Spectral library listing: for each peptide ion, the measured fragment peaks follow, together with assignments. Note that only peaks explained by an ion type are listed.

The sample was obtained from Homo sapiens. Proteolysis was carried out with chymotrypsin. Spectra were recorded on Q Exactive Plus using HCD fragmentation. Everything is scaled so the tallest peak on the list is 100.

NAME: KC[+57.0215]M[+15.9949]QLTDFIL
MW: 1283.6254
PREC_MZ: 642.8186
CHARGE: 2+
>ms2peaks
101.071; 2 (Q immonium)
104.053; 2 (M immonium)
120.081; 100 (F immonium)
132.102; 13 (y1)
215.139; 3 (LT internal)
217.082; 9 (TD internal)
233.165; 8 (FI-CO internal)
235.107; 9 (DF-CO internal)
245.186; 19 (y2)
261.160; 3 (FI internal)
263.102; 5 (DF internal)
339.160; 7 (b5^2+)
364.150; 5 (TDF internal)
376.186; 2 (DFI internal)
380.677; 7 (b6-H2O^2+)
389.682; 6 (b6^2+)
438.190; 8 (b7-H2O^2+)
447.195; 8 (b7^2+)
511.727; 3 (b8-H2O^2+)
520.730; 4 (b8^2+)
547.198; 2 (b4-NH3)
549.212; 3 (C[+57.0215]M[+15.9949]QL internal)
564.225; 9 (b4)
649.316; 2 (a5)
660.279; 3 (b5-NH3)
677.310; 13 (b5)
760.349; 4 (b6-H2O)
778.357; 10 (b6)
829.384; 7 (b7-CH4SO)
875.372; 5 (b7-H2O)
893.383; 65 (b7)
976.454; 18 (b8-CH4SO)
1022.440; 9 (b8-H2O)
1040.452; 61 (b8)
1089.534; 2 (b9-CH4SO)
1153.532; 4 (b9)
Certainty: confident, 99%